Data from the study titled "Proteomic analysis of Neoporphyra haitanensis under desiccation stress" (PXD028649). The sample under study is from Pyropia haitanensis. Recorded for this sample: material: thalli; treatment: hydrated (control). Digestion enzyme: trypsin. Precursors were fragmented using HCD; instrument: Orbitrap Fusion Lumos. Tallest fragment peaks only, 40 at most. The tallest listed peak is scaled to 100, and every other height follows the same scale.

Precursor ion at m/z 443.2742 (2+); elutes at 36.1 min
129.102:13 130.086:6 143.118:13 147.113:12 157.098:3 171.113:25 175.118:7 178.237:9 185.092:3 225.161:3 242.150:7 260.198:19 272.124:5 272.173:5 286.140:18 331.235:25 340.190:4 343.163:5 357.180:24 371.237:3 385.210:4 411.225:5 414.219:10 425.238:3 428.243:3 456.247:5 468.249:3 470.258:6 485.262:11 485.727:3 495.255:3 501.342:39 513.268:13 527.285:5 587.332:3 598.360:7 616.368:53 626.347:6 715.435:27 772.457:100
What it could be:
* LGVDGLALK (0.99)
Modifications: none; Formula: C40H72N10O12; Precursor error: +0.8 ppm; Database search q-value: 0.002; From protein: Uncharacterized protein (I4F81_005325, A0ACC3BYV8); Position in protein: 85-93; Stretches of unproven order: G5-L6
Ions assigned: 129.102: y1-H2O | 130.086: y1-NH3 | 143.118: a2 | 147.113: y1 | 157.098: GV internal | 171.113: b2 | 242.150: GLA internal | 260.198: y2 | 272.124: GVD internal | 286.140: DGL internal | 331.235: y3 | 357.180: DGLA internal | 385.210: b4 | 501.342: y5 | 598.360: y6-H2O | 616.368: y6 | 626.347: b7 | 715.435: y7 | 772.457: y8